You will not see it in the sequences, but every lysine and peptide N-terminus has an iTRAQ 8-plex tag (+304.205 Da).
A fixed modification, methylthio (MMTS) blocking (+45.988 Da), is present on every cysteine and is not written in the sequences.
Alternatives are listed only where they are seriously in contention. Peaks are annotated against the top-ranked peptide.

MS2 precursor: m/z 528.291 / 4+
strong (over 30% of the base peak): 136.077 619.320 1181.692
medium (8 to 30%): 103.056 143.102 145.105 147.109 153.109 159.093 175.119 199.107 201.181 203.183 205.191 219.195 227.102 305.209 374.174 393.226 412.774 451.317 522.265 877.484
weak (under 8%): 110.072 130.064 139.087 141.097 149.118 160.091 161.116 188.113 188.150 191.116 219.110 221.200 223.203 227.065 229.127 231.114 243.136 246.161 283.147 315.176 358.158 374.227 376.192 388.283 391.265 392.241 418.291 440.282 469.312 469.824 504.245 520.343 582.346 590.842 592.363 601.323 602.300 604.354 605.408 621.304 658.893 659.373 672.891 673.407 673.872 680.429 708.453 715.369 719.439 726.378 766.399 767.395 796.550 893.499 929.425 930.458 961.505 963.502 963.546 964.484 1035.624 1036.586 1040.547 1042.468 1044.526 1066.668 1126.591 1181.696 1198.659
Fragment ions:
175.12 → y(1) +R
393.23 → y(3) +FA
522.27 → y(4) +E
619.32 → y(5) +P
766.40 → y(6) +F
392.24 → b(1) +S
412.77 → b(2)^2 +K
469.31 → b(3)^2 +I
1066.67 → b(4) +E
1181.70 → b(5) +D
672.89 → b(6)^2 +Y
229.13 → y(2)-17
376.19 → y(3)-17
602.30 → y(5)-17
582.35 → b(5)-18^2
796.55 → a(2)
191.12 → internal FA-28
199.11 → internal PE-28
219.11 → internal FA
227.10 → internal PE
358.16 → internal IED
136.08 → imm. Y
Best candidate: SKIEDYFPEFAR (confident)
Mods: only the fixed ones
Theoretical neutral mass: 2109.1356 Da
Matched intensity: 45%
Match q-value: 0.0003
From protein: Guanine nucleotide-binding protein G(s) subunit alpha isoforms short (GNAS, P63092)
Precursor neutral mass: 2109.135 Da
Stretches of unproven order: F10-A11

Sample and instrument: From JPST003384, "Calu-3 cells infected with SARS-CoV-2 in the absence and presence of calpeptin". The sample derives from Homo sapiens. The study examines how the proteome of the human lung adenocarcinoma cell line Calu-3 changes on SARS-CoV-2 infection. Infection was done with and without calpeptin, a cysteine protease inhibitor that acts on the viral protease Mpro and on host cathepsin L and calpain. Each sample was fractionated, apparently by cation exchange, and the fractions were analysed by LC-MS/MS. Cell lysate proteins digested and fractionated (apparently cation exchange, CEX fractions); 85 min LC gradient on a TripleTOF 5600. Recorded for this sample: strain: Calu-3; material: cells. Digestion protease: trypsin. Run on TripleTOF 5600.